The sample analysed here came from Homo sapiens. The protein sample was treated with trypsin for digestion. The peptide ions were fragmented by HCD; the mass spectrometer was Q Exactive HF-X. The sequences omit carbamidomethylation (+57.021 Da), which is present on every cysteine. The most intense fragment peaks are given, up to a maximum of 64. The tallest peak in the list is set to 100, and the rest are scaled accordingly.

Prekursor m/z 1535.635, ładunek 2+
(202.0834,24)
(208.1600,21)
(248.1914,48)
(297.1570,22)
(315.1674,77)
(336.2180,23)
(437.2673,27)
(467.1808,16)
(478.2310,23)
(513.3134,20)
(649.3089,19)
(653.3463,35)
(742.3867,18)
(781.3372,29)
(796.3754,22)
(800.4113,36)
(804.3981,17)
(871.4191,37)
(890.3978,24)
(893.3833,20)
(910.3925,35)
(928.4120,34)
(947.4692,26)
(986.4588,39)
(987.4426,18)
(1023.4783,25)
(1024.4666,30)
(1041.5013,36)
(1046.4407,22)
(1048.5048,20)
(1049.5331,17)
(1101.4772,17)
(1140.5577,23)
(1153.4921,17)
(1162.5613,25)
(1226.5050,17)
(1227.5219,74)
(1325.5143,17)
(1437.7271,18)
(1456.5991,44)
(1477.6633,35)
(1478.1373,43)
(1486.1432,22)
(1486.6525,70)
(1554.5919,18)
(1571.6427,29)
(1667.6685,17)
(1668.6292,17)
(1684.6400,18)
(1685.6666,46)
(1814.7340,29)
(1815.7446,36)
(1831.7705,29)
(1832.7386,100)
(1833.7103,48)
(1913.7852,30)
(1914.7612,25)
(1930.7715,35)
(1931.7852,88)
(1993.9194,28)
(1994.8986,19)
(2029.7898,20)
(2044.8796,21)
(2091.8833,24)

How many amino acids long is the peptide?
It contains 26 residues.

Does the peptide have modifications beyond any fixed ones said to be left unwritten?
Yes. Modification(s): phosphorylation on S17, a SILAC label on K24 and a SILAC label on K26.

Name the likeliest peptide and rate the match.
NSLYSTDFIVFNDNDGS[Phospho]DDENDDK[Label:2H(4)]DK[Label:2H(4)]
How sure: 99%
Alternative assignments: n/a

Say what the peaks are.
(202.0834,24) b2
(208.1600,21) unknown
(248.1914,48) unknown
(297.1570,22) b3-H2O
(315.1674,77) b3
(336.2180,23) unknown
(437.2673,27) unknown
(467.1808,16) int YSTD
(478.2310,23) b4
(513.3134,20) y4
(649.3089,19) unknown
(653.3463,35) unknown
(742.3867,18) y6
(781.3372,29) b7
(796.3754,22) unknown
(800.4113,36) unknown
(804.3981,17) unknown
(871.4191,37) y7
(890.3978,24) unknown
(893.3833,20) unknown
(910.3925,35) b8-H2O
(928.4120,34) b8
(947.4692,26) unknown
(986.4588,39) y8
(987.4426,18) unknown
(1023.4783,25) b9-H2O
(1024.4666,30) b9-NH3
(1041.5013,36) b9
(1046.4407,22) unknown
(1048.5048,20) unknown
(1049.5331,17) unknown
(1101.4772,17) y9
(1140.5577,23) b10
(1153.4921,17) unknown
(1162.5613,25) unknown
(1226.5050,17) unknown
(1227.5219,74) y11-H3PO4
(1325.5143,17) y11
(1437.7271,18) unknown
(1456.5991,44) y13-H3PO4
(1477.6633,35) unknown
(1478.1373,43) unknown
(1486.1432,22) unknown
(1486.6525,70) p-H3PO4^2+
(1554.5919,18) y13
(1571.6427,29) y14-H3PO4
(1667.6685,17) unknown
(1668.6292,17) unknown
(1684.6400,18) unknown
(1685.6666,46) y15-H3PO4
(1814.7340,29) unknown
(1815.7446,36) unknown
(1831.7705,29) unknown
(1832.7386,100) y16-H3PO4
(1833.7103,48) unknown
(1913.7852,30) unknown
(1914.7612,25) unknown
(1930.7715,35) unknown
(1931.7852,88) y17-H3PO4
(1993.9194,28) unknown
(1994.8986,19) unknown
(2029.7898,20) y17
(2044.8796,21) y18-H3PO4
(2091.8833,24) unknown

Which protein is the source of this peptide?
Zinc finger protein 292 (ZNF292, O60281), residues 638 to 663.

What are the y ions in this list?
y4, y6, y7, y8, y9, y11, y13 and y17.

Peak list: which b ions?
b2, b3, b4, b7, b8, b9 and b10.

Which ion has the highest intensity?
The ion y16-H3PO4 accounts for m/z 1832.7386: the last 16 residues (FNDNDGSDDENDDKDK), charge 1+ after loss of phosphoric acid.